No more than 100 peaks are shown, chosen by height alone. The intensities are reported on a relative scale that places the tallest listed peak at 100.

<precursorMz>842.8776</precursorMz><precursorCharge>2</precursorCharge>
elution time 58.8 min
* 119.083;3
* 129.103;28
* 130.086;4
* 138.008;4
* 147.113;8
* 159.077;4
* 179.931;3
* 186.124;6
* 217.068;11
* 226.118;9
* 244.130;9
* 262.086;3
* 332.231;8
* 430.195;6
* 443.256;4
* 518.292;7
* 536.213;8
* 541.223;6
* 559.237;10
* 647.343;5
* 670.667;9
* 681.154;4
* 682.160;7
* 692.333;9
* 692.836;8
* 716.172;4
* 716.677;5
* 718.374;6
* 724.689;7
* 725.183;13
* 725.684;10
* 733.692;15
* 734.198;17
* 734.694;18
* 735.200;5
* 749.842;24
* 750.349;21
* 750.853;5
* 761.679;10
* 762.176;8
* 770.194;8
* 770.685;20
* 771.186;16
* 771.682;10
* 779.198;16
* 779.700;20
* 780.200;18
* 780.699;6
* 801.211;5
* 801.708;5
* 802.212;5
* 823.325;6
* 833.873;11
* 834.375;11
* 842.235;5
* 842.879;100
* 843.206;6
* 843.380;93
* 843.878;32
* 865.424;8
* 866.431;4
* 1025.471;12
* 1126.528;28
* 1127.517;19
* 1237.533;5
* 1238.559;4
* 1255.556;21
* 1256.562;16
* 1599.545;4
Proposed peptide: ADDKETC[+57.0215]FAEE[+57.0215]GKK (prob. 0.50) or ADDKETC[+57.0215]FAEEGK[+57.0215]K (prob. 0.20)
Localization is not certain.
Measured neutral mass: 1683.741 Da
Matched peaks (first sequence):
129.103	y(1)-H2O
130.086	y(1)-NH3
147.113	y(1)
159.077	a(2)
332.231	y(3)
430.195	b(4)
518.292	y(4)
541.223	b(5)-H2O
559.237	b(5)
647.343	y(5)
692.333	y(11)++
692.836	y(11)++ iso1
718.374	y(6)
749.842	y(12)++
750.349	y(12)++ iso1
750.853	y(12)++ iso2
833.873	precursor-H2O++
834.375	precursor-H2O++ iso1
842.879	precursor++
843.380	precursor++ iso1
843.878	precursor++ iso2
1025.471	y(8)
1126.528	y(9)
1255.556	y(10)
1256.562	y(10) iso1

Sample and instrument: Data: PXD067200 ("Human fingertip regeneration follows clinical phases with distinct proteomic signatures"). Sample source (organism): Homo sapiens. Sample details: material: wound fluid; clinical group: fingertip amputation wound; treatment: silicone finger cap. enzyme=trypsin. Instrument = Q Exactive HF.